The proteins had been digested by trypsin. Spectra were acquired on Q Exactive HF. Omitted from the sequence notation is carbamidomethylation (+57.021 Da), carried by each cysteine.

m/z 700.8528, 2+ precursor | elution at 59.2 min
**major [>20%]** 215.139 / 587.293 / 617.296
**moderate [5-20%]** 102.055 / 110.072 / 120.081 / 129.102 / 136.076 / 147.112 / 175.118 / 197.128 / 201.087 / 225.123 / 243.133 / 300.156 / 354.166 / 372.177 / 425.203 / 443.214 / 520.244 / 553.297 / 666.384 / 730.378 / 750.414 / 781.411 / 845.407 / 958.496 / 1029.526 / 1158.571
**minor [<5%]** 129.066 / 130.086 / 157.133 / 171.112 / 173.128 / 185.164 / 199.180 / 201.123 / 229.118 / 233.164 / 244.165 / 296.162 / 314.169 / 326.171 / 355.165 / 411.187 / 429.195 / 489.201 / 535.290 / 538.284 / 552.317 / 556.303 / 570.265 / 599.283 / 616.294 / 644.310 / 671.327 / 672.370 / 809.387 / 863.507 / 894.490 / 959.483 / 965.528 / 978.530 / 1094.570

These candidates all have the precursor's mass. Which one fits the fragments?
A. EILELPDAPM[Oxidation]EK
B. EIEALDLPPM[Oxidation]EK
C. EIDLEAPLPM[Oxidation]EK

Option: B; peptide: EIEALDLPPM[Oxidation]EK.

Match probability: 99%
Fragment assignments: 147.112 is y1 +K; 520.244 is y4 +PM[Oxidation]E; 617.296 is y5 +P; 730.378 is y6 +L; 845.407 is y7 +D; 958.496 is y8 +L; 1029.526 is y9 +A; 1158.571 is y10 +E; 243.133 is b2 +EI; 372.177 is b3 +E; 443.214 is b4 +A; 556.303 is b5 +L; 671.327 is b6 +D; 978.530 is b9 +LPP; 129.102 is y1-H2O; 130.086 is y1-NH3; 553.297 is y5-CH4SO; 599.283 is y5-H2O; 666.384 is y6-CH4SO; 781.411 is y7-CH4SO; 894.490 is y8-CH4SO; 965.528 is y9-CH4SO; 1094.570 is y10-CH4SO; 225.123 is b2-H2O; 354.166 is b3-H2O; 425.203 is b4-H2O; 538.284 is b5-H2O; 102.055 is a1; 215.139 is a2; 201.087 is internal-EA; 201.123 is internal-LD-CO; 229.118 is internal-LD; 296.162 is internal-IEA-H2O; 300.156 is internal-ALD; 314.169 is internal-IEA; 326.171 is internal-DLP; 429.195 is internal-EALD